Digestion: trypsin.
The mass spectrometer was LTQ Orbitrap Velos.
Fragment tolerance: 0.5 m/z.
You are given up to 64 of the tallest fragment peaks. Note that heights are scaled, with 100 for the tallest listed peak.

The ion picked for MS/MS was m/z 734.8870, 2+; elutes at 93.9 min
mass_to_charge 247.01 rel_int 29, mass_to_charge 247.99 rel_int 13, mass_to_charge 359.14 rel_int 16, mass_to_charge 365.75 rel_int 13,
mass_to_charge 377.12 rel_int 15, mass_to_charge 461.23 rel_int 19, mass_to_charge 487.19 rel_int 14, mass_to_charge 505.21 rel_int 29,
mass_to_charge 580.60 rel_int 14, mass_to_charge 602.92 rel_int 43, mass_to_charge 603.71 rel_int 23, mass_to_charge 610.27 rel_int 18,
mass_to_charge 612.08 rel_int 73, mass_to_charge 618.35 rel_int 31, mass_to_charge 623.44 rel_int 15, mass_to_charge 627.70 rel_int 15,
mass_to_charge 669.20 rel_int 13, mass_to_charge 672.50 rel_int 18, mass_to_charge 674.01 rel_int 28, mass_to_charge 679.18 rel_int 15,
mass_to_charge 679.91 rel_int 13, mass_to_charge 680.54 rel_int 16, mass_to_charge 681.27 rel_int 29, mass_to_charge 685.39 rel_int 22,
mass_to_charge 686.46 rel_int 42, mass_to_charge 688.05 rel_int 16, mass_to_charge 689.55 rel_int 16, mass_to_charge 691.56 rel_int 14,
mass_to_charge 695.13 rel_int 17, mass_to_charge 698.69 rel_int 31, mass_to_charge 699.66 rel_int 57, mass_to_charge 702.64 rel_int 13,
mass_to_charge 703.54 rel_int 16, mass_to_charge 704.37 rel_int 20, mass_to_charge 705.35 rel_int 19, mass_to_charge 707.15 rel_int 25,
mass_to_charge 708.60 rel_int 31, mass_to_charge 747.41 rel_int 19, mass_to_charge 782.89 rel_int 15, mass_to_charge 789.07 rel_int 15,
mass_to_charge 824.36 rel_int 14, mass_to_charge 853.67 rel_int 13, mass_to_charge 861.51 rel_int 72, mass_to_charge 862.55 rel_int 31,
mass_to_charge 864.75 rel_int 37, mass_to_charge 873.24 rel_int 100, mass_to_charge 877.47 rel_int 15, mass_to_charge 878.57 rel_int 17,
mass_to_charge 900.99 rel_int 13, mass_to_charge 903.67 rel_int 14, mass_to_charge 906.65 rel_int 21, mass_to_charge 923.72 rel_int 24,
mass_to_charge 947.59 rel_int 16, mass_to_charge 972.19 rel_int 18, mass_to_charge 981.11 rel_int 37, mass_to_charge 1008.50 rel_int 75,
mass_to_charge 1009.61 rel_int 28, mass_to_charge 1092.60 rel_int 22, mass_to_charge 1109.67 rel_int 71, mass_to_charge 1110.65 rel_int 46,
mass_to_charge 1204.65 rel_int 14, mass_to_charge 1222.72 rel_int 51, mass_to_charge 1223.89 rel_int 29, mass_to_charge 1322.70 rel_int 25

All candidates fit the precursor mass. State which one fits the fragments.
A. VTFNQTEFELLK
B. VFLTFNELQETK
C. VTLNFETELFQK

Result: B, VFLTFNELQETK. Matched b and y ions per candidate: 3 for A, 15 for B and 3 for C.

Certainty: 99%
Fragment ions:
ion	m/z
y8	1008.50
y10^2	612.08
y7	861.51
y9	1109.67
y10	1222.72
y9 isotope	1110.65
y7 isotope	862.55
y5	618.35
b2	247.01
y4	505.21
y10 isotope	1223.89
y8 isotope	1009.61
b11	1322.70
y11^2	685.39
b9	1092.60
b6-H2O	704.37
y6	747.41
b4	461.23
b8-NH3	947.59
y3-H2O	359.14
y3	377.12
b10-NH3 or y10-H2O	1204.65
y4-H2O	487.19